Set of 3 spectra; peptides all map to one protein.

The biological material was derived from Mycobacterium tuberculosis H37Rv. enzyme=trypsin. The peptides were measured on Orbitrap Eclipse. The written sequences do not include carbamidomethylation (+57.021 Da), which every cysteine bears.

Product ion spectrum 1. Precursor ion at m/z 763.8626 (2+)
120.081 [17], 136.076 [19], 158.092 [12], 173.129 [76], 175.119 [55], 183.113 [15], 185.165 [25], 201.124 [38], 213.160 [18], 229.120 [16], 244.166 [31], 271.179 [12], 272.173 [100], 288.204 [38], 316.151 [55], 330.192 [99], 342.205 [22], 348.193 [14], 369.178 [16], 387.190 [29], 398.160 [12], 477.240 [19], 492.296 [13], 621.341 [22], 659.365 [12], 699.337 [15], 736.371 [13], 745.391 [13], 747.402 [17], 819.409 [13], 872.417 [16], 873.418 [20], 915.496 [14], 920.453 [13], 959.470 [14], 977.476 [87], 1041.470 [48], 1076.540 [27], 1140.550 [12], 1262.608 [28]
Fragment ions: [(120.081, "F immonium"), (158.092, "y1-NH3"), (173.129, "a2"), (175.119, "y1"), (183.113, "b2-H2O"), (201.124, "b2"), (316.151, "b3"), (369.178, "b4-H2O"), (387.190, "b4"), (492.296, "y4"), (621.341, "y5"), (736.371, "y6"), (819.409, "y7-CH4SO"), (920.453, "y8-CH4SO"), (977.476, "y9-CH4SO"), (1041.470, "y9"), (1076.540, "y10-CH4SO"), (1140.550, "y10"), (1262.608, "y12-CH4SO")]
Ranking:
- TVDAVGTM[+15.9949]DEVFAR (confidence 0.99)

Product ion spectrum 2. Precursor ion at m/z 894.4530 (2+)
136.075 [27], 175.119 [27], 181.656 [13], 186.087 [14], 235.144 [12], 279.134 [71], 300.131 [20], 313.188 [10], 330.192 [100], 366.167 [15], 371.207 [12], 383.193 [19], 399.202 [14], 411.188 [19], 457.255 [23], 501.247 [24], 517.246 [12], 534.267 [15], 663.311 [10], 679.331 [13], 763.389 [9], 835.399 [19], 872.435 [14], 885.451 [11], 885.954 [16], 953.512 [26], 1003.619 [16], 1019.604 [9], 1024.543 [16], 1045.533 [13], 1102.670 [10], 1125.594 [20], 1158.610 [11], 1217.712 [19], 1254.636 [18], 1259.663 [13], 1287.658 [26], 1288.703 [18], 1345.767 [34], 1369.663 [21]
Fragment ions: [(136.075, "Y immonium"), (175.119, "y1"), (235.144, "a2"), (501.247, "y3"), (517.246, "b4-NH3"), (534.267, "b4"), (663.311, "b5"), (763.389, "y12++"), (835.399, "b7"), (885.451, "prec-H2O++"), (885.954, "prec-H2O++ 13C"), (953.512, "y7"), (1024.543, "y8"), (1045.533, "b9"), (1125.594, "y9"), (1158.610, "b10"), (1254.636, "y10"), (1259.663, "a11"), (1287.658, "b11"), (1369.663, "y11")]
Ranking:
- VYRDETAPLLEYYR (confidence 0.99)
Looks chimeric with: LGAAMGADVTVLSQSLKK, charge 2, m/z 895.00; its peaks: b4 313.188, y9 1003.619, y11 1217.712, y13 1345.767

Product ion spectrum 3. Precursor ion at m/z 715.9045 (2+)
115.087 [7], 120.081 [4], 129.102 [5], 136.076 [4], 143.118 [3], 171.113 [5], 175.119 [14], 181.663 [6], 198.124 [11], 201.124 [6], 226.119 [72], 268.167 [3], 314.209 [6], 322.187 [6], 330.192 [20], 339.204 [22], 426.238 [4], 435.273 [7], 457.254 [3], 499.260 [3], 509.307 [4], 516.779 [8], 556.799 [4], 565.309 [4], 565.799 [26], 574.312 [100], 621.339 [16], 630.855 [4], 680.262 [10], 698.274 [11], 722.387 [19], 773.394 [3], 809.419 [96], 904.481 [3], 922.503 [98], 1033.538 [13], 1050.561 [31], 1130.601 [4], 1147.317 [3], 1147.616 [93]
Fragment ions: [(120.081, "F immonium"), (143.118, "a2"), (171.113, "b2"), (175.119, "y1"), (198.124, "int PQ-CO"), (201.124, "int IS"), (226.119, "int PQ"), (268.167, "int GIP"), (322.187, "y2"), (339.204, "int IPQ"), (426.238, "int PQIS"), (435.273, "y3"), (509.307, "b5"), (516.779, "y9-H2O++"), (565.309, "y10-H2O++"), (565.799, "y10-NH3++"), (574.312, "y10++"), (621.339, "y5"), (630.855, "y11++"), (722.387, "y6"), (809.419, "y7"), (922.503, "y8"), (1033.538, "y9-NH3"), (1050.561, "y9"), (1130.601, "y10-NH3"), (1147.616, "y10")]
Ranking:
- LGIPQISTGELFR (confidence 0.99)

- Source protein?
  Adenylate kinase (adk, P9WKF5).

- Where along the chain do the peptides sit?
  LGIPQISTGELFR (24-36), VYRDETAPLLEYYR (143-156), TVDAVGTMDEVFAR (161-174).

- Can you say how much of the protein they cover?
  23% of the sequence (41 out of 181 residues).